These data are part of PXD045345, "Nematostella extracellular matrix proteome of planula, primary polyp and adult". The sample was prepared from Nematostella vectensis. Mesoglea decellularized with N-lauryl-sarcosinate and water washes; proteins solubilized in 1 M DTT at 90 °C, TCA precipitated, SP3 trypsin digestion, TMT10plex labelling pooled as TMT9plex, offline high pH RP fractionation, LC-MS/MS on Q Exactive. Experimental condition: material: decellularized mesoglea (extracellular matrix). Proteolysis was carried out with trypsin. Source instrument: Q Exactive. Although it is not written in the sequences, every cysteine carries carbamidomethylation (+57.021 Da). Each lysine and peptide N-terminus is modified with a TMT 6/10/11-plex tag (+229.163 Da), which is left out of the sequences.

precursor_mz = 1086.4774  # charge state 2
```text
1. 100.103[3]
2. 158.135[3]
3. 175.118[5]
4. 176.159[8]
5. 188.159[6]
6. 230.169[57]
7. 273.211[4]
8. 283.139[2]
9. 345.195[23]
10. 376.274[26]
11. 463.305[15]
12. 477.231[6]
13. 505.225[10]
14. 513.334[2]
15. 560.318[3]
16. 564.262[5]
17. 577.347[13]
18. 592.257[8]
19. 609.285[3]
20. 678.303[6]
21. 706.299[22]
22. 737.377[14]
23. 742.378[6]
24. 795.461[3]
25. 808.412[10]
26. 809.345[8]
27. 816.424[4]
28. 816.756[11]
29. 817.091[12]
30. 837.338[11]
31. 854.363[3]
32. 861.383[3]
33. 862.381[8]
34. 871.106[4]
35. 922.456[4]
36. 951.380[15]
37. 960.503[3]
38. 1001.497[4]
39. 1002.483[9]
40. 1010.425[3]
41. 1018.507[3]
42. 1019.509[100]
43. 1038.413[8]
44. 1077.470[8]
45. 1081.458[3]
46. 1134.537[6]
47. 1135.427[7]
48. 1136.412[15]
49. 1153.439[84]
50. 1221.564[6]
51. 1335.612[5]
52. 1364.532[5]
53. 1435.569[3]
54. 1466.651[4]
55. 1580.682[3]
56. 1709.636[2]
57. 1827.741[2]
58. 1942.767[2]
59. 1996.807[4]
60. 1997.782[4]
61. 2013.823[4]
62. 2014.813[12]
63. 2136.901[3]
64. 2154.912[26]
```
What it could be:
1) DCSNMNSDPNACNSK [99%]
PTMs: only the fixed ones; Elemental formula: C78[13C]8H140N24[15N]2O33S3; Backbone bonds with an ion: 14 of 14; Precursor neutral mass: 2170.940 Da; Stretches of unproven order: none
Annotated peaks:
whole tag 230.169
int. PNA 283.139
b_1 345.195
y_1 376.274
y_2 463.305
a_2 477.231
b_2 505.225
y_3-17 560.318
a_3 564.262
y_3 577.347
b_3 592.257
a_4 678.303
b_4 706.299
y_4 737.377
y_5 808.412
a_5 809.345
b_5 837.338
y_6 922.456
b_6 951.380
y_7-18 1001.497
y_7-17 1002.483
y_7 1019.509
b_7 1038.413
prec-18(2+) 1077.470
y_8 1134.537
b_8-18 1135.427
b_8-17 1136.412
b_8 1153.439
y_9 1221.564
y_10 1335.612
b_10 1364.532
b_11 1435.569
y_11 1466.651
y_12 1580.682
b_13 1709.636
y_14 1827.741